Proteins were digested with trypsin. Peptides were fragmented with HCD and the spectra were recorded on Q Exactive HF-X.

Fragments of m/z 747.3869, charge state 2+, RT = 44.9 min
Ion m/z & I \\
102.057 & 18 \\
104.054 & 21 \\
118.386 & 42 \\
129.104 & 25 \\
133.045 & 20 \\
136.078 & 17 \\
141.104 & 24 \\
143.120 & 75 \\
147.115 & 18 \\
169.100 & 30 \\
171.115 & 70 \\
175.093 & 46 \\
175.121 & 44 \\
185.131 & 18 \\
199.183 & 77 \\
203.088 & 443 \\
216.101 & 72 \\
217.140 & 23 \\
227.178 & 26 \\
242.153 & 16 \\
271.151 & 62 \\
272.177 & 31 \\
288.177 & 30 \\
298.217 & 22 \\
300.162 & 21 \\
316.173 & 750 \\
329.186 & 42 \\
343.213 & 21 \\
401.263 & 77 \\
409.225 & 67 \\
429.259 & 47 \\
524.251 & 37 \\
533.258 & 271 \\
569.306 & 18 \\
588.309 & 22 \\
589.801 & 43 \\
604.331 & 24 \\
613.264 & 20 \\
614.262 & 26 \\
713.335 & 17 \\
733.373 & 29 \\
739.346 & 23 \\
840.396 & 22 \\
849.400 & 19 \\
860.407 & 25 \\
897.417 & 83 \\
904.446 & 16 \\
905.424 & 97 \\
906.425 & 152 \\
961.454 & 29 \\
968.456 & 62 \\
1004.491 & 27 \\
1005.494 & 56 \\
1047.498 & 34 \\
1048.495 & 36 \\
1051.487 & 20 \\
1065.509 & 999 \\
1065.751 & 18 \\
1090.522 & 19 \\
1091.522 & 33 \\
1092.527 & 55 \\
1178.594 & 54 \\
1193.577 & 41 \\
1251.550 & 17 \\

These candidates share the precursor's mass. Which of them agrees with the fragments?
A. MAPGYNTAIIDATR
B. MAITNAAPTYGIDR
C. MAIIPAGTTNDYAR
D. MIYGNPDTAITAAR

MAIIPAGTTNDYAR, option C. Series b and y, matched ions: 3 for A, 6 for B, 14 for C and 1 for D.

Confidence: very high, 99%
Fragment assignments:
104.054  M immonium
136.078  Y immonium
141.104  PA-CO internal
169.100  PA internal
175.093  a2
175.121  y1
185.131  AI internal
199.183  II-CO internal
203.088  b2
216.101  TN internal
227.178  II internal
288.177  a3
298.217  AII internal
316.173  b3
401.263  a4
409.225  y3
429.259  b4
524.251  y4
533.258  y10²⁺
589.801  y11²⁺
739.346  y6
840.396  y7
897.417  y8
968.456  y9
1047.498  y10-H2O
1048.495  y10-H2O 13C
1065.509  y10
1178.594  y11
Another precursor seems to contribute: GLETSVGDEGGFAPR/2 at m/z 746.37, with b2 171.115, y2 272.177, b3 300.162, y3 343.213, y6 604.331, y7 733.373, y9 905.424, y10 1004.491, y11 1091.522